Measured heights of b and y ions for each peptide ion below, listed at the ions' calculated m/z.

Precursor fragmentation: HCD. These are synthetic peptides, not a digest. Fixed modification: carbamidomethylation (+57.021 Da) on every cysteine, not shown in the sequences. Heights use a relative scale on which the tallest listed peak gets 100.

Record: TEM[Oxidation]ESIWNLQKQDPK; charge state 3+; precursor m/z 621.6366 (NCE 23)
[147.113 2.5] y1
[231.098 34.6] b2
[244.166 82.7] y2
[378.133 4.9] b3
[485.769 3.7] y8++
[507.176 3.7] b4
[578.809 11.1] y9++
[635.351 4.9] y10++
[678.867 17.3] y11++
[707.292 3.7] b6
[743.388 28.4] y12++
[810.372 40.7] b13++
[816.906 100.0] y13++
[881.427 6.2] y14++

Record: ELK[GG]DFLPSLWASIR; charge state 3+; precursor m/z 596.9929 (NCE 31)
[175.119 6.0] y1
[243.134 4.0] b2
[288.203 7.0] y2
[316.679 6.0] y5++
[375.235 21.0] y3
[416.737 6.0] y7++
[446.272 64.0] y4
[465.264 74.0] y8++
[479.256 3.0] b7++
[485.272 6.0] b3
[632.352 100.0] y5
[745.436 30.0] y6
[747.367 8.0] b5
[773.922 3.0] y12++
[832.468 40.0] y7
[860.451 23.0] b6
[929.520 92.0] y8
[1044.536 5.0] b8
[1157.620 5.0] b9

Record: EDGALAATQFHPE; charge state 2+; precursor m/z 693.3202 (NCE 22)
[148.060 4.3] y1
[245.077 5.7] b2
[245.113 17.1] y2
[302.098 8.6] b3
[373.135 28.6] b4
[382.172 10.0] y3
[486.219 27.1] b5
[507.256 5.7] y9++
[529.241 18.6] y4
[557.257 21.4] b6
[571.285 2.9] y11++
[628.294 11.4] b7
[657.299 17.1] y5
[729.341 2.9] b8
[758.347 47.1] y6
[829.384 78.6] y7
[857.400 4.3] b9
[900.421 100.0] y8
[1004.468 1.4] b10
[1013.505 35.7] y9
[1084.542 2.9] y10
[1141.564 10.0] y11

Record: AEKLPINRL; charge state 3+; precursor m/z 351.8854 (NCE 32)
[201.087 6.0] b2
[288.203 5.0] y2
[306.695 12.0] y5++
[329.182 8.0] b3
[402.246 99.0] y3
[442.266 37.0] b4
[515.330 34.0] y4
[539.319 8.0] b5
[612.383 100.0] y5
[725.467 19.0] y6

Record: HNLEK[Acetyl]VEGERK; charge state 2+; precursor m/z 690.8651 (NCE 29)
[252.109 82.0] b2
[303.214 8.0] y2
[365.193 24.0] b3
[489.278 33.0] y4
[494.236 21.0] b4
[617.812 24.0] b10++
[618.321 27.0] y5
[622.336 76.0] y10++
[664.341 21.0] b5
[717.389 29.0] y6
[763.410 14.0] b6
[887.495 38.0] y7
[892.452 8.0] b7
[1016.537 51.0] y8
[1078.516 5.0] b9
[1129.621 100.0] y9
[1243.664 72.0] y10

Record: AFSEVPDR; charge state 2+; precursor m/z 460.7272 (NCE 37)
[175.119 75.0] y1
[219.113 26.0] b2
[243.637 1.0] y4++
[290.146 5.0] y2
[306.145 4.0] b3
[387.199 73.0] y3
[486.267 75.0] y4
[615.310 20.0] y5
[702.342 100.0] y6
[849.410 3.0] y7